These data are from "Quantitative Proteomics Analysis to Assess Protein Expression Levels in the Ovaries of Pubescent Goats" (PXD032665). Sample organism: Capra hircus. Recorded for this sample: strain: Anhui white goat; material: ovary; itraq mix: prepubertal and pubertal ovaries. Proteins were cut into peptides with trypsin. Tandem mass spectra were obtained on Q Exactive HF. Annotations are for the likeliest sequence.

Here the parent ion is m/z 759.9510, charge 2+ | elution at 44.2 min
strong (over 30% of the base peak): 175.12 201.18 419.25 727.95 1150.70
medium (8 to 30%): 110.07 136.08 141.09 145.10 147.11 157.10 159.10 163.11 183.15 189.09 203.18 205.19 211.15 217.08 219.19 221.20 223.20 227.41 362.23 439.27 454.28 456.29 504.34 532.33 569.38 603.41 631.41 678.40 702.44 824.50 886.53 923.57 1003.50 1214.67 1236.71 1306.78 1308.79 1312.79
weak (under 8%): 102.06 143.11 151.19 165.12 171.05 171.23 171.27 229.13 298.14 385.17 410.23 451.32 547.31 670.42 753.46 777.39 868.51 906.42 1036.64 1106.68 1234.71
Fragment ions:
175.12	y1
229.13	y2-NH3
362.23	b1
419.25	b2
439.27	y4-NH3
456.29	y4
504.34	a3
532.33	b3
569.38	y5
603.41	a4
631.41	b4
670.42	y6
702.44	b5
727.95	precursor-CH4SO(2+)
753.46	y7-CH4SO
824.50	y8-CH4SO
886.53	b7-CH4SO
923.57	y9-CH4SO
Best candidate: (itraq8)-GGIVAM(ox)TLPIAR (confident)
Chemical formula: C60[13C]7H119N18[15N]O18S
Calculated monoisotopic mass: 1517.8906 Da
Intensity explained: 37%
Bonds covered: 9 of 11
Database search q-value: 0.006
Source protein: 3-hydroxyacyl-CoA dehydrogenase type-2 (HSD17B10, A0A452F0G2)
Measured neutral mass: 1517.887 Da
Residues whose order the peaks leave open: P9-A11